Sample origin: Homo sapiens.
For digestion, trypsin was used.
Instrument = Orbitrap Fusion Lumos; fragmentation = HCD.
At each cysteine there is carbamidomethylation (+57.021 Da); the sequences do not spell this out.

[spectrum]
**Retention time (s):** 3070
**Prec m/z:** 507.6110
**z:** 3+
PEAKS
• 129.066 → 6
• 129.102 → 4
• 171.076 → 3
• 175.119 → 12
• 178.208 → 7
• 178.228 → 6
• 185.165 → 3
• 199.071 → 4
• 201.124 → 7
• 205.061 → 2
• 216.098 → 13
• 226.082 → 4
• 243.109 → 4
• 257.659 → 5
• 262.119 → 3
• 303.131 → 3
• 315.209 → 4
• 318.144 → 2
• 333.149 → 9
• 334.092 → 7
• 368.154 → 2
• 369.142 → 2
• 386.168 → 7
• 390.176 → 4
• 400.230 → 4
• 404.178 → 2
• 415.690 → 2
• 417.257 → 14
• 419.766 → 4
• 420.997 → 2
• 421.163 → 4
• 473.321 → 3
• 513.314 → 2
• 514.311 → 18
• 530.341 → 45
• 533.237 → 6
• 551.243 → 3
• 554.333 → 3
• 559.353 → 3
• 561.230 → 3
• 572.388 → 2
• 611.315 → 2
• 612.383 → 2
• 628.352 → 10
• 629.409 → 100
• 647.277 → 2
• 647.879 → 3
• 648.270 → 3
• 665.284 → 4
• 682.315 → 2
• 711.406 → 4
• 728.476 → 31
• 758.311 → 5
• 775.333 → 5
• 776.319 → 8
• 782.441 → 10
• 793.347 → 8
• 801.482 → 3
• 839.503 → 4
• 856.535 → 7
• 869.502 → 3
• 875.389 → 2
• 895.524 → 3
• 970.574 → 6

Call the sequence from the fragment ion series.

Precursor: m/z 507.6110; charge: 3+; neutral mass: 1519.811 Da.

Beginning at water plus a proton (19.018), read the y ions from the C-terminus:
y1 175.119: +156.101 = R
y(n) 417.257: +242.138 = tentatively E + L/I, or K + N, order unknown
y(n) 530.341: +113.084 = L/I
y(n) 629.409: +99.068 = V
y(n) 728.476: +99.067 = V
y(n) 856.535: +128.059 = Q
y(n) 970.574: +114.039 = N
What remains between the final y ion and the whole peptide (MH+)? 550.24 = an unread stretch

b series, N-terminal residue first, counted from a proton (1.007):
b2 216.098: +215.091 = tentatively N + T, or Q + S, order unknown
b3 303.131: +87.033 = S
b4 404.178: +101.047 = T
b5 551.243: +147.065 = F
b6 665.284: +114.041 = N
b7 793.347: +128.063 = Q

Combined: [gap 215.091]STFNQVVL[gap 242.138]R. These steps give only the mass of each gap. Mass does not tell L from I, so L stands for either.

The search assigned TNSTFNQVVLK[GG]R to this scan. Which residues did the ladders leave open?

215.091 Da is TN, whose residues add up to 215.091.
242.138 Da is K[GG], whose residues add up to 242.138.
Whole peptide: calculated 1519.811 Da, measured 1519.811.

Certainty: secure
Peak labels: 175.119: y1 | 199.071: b2-NH3 | 216.098: b2 | 243.109: internal NQ | 262.119: internal FN | 303.131: b3 | 315.209: y4^2+ | 386.168: b4-H2O | 390.176: internal FNQ | 400.230: y2-NH3 | 404.178: b4 | 417.257: y2 | 513.314: y3-NH3 | 530.341: y3 | 533.237: b5-H2O | 551.243: b5 | 612.383: y4-NH3 | 629.409: y4 | 647.277: b6-H2O | 665.284: b6 | 728.476: y5 | 775.333: b7-H2O | 776.319: b7-NH3 | 793.347: b7 | 839.503: y6-NH3 | 856.535: y6 | 875.389: b8-NH3 | 970.574: y7